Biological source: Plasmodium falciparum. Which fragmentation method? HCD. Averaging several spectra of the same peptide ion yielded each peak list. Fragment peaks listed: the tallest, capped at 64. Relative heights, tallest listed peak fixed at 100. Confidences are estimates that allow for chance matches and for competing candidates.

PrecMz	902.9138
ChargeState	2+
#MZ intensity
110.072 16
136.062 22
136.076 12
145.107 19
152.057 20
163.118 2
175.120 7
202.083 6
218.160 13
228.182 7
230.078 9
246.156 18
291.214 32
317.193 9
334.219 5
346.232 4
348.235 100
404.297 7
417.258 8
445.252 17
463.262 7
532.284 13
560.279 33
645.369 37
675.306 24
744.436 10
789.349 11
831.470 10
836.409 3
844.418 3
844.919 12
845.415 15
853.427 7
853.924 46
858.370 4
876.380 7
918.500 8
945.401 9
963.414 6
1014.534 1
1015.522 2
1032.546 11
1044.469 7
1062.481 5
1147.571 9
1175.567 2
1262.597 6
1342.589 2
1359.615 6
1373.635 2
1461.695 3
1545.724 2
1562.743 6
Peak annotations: 291.214 (y1 +K[iTRAQ4plex]), 348.235 (y2 +G), 463.262 (y3 +D), 246.156 (b1 +[iTRAQ4plex]-T), 317.193 (b2 +A), 445.252 (b3 +Q), 560.279 (b4 +D), 675.306 (b5 +D), 789.349 (b6 +N), 876.380 (b7 +S), 963.414 (b8 +S), 1062.481 (b9 +V), 1175.567 (b10 +L), 532.284 (y4-H3PO4), 645.369 (y5-H3PO4), 744.436 (y6-H3PO4), 831.470 (y7-H3PO4), 918.500 (y8-H3PO4), 1032.546 (y9-H3PO4), 1147.571 (y10-H3PO4), 1262.597 (y11-H3PO4), 1461.695 (y13-H3PO4), 858.370 (b7-H2O), 945.401 (b8-H2O), 1044.469 (b9-H2O), 1359.615 (b12-H3PO4), 218.160 (a1), 417.258 (a3), 853.924 (precursor-H3PO4 2+), 202.083 (internal NS), 230.078 (internal DN), 145.107 (cleaved tag)
Proposed sequence: [iTRAQ4plex]-TAQDDNSSVLS[Phospho]DGK[iTRAQ4plex] 0.99
Modified residues: an iTRAQ 4-plex tag on the N-terminus, phosphorylation on S11 and an iTRAQ 4-plex tag on K14 | Chemical formula: C64[13C]6H118N19[15N]2O32P | Monoisotopic mass: 1803.8131 Da | Intensity explained: 76% | Bonds covered: 13 of 13 | Residues the ladder does not order: none